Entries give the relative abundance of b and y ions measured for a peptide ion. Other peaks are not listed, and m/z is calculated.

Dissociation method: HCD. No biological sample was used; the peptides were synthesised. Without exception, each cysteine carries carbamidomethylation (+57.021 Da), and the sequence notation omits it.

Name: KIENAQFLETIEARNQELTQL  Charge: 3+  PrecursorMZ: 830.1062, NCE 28
<peaks>
(132.102 15) (y1)
(260.160 47) (y2)
(361.208 36) (y3)
(537.285 13) (b9++)
(556.309 12) (b5)
(587.809 23) (b10++)
(684.367 22) (b6)
(744.391 19) (b13++)
(822.441 18) (b14++)
(831.436 30) (b7)
(943.492 47) (b16++)
(944.520 29) (b8)
(1001.537 15) (y8)
(1008.013 100) (b17++)
(1059.545 13) (y18++)
(1064.555 90) (b18++)
(1073.563 29) (b9)
(1115.079 58) (b19++)
(1174.610 15) (b10)
</peaks>

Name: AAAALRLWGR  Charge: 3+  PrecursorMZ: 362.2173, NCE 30
<peaks>
(143.081 24) (b2)
(175.119 9) (y1)
(214.119 4) (b3)
(232.140 4) (y2)
(344.206 2) (y5++)
(400.748 9) (y6++)
(418.220 7) (y3)
(436.267 27) (y7++)
(471.785 100) (y8++)
(507.304 46) (y9++)
(531.304 12) (y4)
</peaks>

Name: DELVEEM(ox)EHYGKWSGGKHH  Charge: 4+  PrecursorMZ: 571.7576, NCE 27
<peaks>
(156.077 32) (y1)
(245.077 79) (b2)
(293.136 3) (y2)
(358.161 26) (b3)
(404.696 6) (y7++)
(457.229 7) (b4)
(497.254 2) (y9++)
(523.905 3) (y13+++)
(535.274 5) (y5)
(566.920 10) (y14+++)
(578.786 5) (y10++)
(609.934 62) (y15+++)
(622.306 11) (y6)
(642.957 100) (y16+++)
(647.315 3) (y11++)
(680.651 64) (y17+++)
(710.318 2) (b18+++)
(711.837 2) (y12++)
(785.354 4) (y13++)
(808.385 3) (y7)
(849.876 11) (y14++)
(914.397 16) (y15++)
</peaks>

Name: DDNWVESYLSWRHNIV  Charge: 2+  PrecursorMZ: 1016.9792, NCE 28
<peaks>
(231.061 4) (b2)
(345.104 43) (b3)
(482.272 17) (y4)
(531.183 56) (b4)
(630.252 26) (b5)
(637.836 4) (y10++)
(638.373 33) (y5)
(702.357 8) (y11++)
(751.891 17) (y12++)
(759.294 13) (b6)
(824.453 27) (y6)
(844.931 21) (y13++)
(846.326 8) (b7)
(901.898 100) (b14++)
(911.485 66) (y7)
(958.440 78) (b15++)
(959.466 19) (y15++)
(1009.390 7) (b8)
(1024.569 35) (y8)
(1122.474 5) (b9)
(1187.632 18) (y9)
(1274.664 32) (y10)
(1403.707 32) (y11)
(1502.775 8) (y12)
</peaks>

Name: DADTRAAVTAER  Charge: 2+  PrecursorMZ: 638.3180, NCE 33
<peaks>
(175.119 14) (y1)
(187.071 2) (b2)
(302.098 2) (b3)
(304.162 1) (y2)
(315.646 1) (b6++)
(351.164 1) (b7++)
(375.199 1) (y3)
(400.698 1) (b8++)
(403.146 1) (b4)
(437.249 1) (y8++)
(451.222 1) (b9++)
(476.246 3) (y4)
(486.741 1) (b10++)
(487.773 100) (y9++)
(545.286 2) (y10++)
(551.262 1) (b11++)
(559.247 1) (b5)
(575.315 2) (y5)
(580.805 22) (y11++)
(646.352 4) (y6)
(701.321 1) (b7)
(717.389 6) (y7)
(800.390 3) (b8)
(901.437 1) (b9)
(972.474 1) (b10)
(1101.517 3) (b11)
</peaks>

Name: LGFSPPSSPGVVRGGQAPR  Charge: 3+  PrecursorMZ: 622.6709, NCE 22
<peaks>
(171.113 3) (b2)
(175.119 1) (y1)
(272.172 1) (y2)
(318.181 9) (b3)
(405.213 22) (b4)
(502.266 6) (b5)
(547.315 3) (y11++)
(585.310 1) (y6)
(590.831 2) (y12++)
(634.347 2) (y13++)
(682.873 29) (y14++)
(686.351 1) (b7)
(731.400 100) (y15++)
(773.383 3) (b8)
(774.916 27) (y16++)
(848.450 3) (y17++)
(876.961 5) (y18++)
</peaks>

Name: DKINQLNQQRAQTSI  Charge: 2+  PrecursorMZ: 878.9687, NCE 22
<peaks>
(244.129 13) (b2)
(357.213 20) (b3)
(448.240 13) (y4)
(471.256 9) (b4)
(519.277 8) (y5)
(599.315 15) (b5)
(655.352 13) (b11++)
(675.378 22) (y6)
(712.399 16) (b6)
(719.381 91) (b12++)
(757.408 17) (y13++)
(769.905 100) (b13++)
(803.437 15) (y7)
(813.421 70) (b14++)
(821.455 59) (y14++)
(826.442 18) (b7)
(931.496 17) (y8)
(954.500 13) (b8)
(1045.538 43) (y9)
(1082.559 9) (b9)
(1158.623 23) (y10)
(1238.660 19) (b10)
(1286.681 10) (y11)
(1400.724 29) (y12)
</peaks>

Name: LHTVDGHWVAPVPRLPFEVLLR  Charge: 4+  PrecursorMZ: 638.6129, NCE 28
<peaks>
(175.119 4) (y1)
(251.150 58) (b2)
(352.198 6) (b3)
(380.690 14) (b7++)
(437.263 1) (y7++)
(473.730 35) (b8++)
(479.298 3) (y12+++)
(500.355 3) (y4)
(502.977 1) (y13+++)
(523.264 23) (b9++)
(558.783 24) (b10++)
(566.293 8) (b5)
(598.026 2) (y15+++)
(620.382 7) (y10++)
(623.315 3) (b6)
(643.712 2) (y16+++)
(662.719 14) (y17+++)
(669.916 1) (y11++)
(701.062 5) (y18+++)
(718.443 100) (y12++)
(734.084 9) (y19+++)
(753.961 76) (y13++)
(760.374 18) (b7)
(767.767 85) (y20+++)
(803.496 51) (y14++)
(813.453 5) (y21+++)
(873.519 1) (y7)
(896.535 16) (y15++)
(1116.558 1) (b10)
</peaks>